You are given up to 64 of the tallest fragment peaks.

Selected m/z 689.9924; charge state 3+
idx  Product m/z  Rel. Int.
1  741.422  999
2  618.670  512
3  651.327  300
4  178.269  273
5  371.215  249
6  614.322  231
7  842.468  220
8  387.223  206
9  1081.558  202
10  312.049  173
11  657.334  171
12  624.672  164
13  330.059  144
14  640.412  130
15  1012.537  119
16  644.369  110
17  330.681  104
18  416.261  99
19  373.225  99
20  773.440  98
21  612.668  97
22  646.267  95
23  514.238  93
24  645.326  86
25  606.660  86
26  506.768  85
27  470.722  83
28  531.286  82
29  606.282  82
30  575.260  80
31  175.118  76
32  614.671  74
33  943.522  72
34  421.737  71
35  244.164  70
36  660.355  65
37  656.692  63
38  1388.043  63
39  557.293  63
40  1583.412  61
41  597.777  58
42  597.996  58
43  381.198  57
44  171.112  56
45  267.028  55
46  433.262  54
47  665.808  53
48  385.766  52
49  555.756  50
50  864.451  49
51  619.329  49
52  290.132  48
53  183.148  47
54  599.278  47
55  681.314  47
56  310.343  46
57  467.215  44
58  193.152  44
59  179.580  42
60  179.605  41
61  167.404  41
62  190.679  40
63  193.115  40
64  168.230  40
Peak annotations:
175.12: y1+ +R
416.26: y3+ +LQ
531.29: y4+ +D
644.37: y5+ +L
741.42: y6+ +P
371.22: y6++
842.47: y7+ +T
421.74: y7++
943.52: y8+ +T
599.28: y10++ +S[Phospho]S
381.20: b3+ +HSR
1012.54: y9-H2O+
506.77: y9-H2O++
660.36: b6-H3PO4+
330.68: b6-H3PO4++
773.44: b7-H3PO4+
387.22: b7-H3PO4++
470.72: b8-H3PO4++
514.24: b9-H3PO4++
657.33: p-H3PO4+++
290.13: internal STT
ID: HSRPLS[Phospho]IS[Phospho]STTPLDLQR
Confidence: weak
Not ruled out: HSRPLS[Phospho]ISS[Phospho]TTPLDLQR, very weak; HS[Phospho]RPLSIS[Phospho]STTPLDLQR, very weak

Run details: Species listed for the study: Saccharomyces cerevisiae and Homo sapiens. Experimental condition: extract: phosphopeptides (Fe(III)-IMAC enrichment). Run on Orbitrap Fusion Lumos.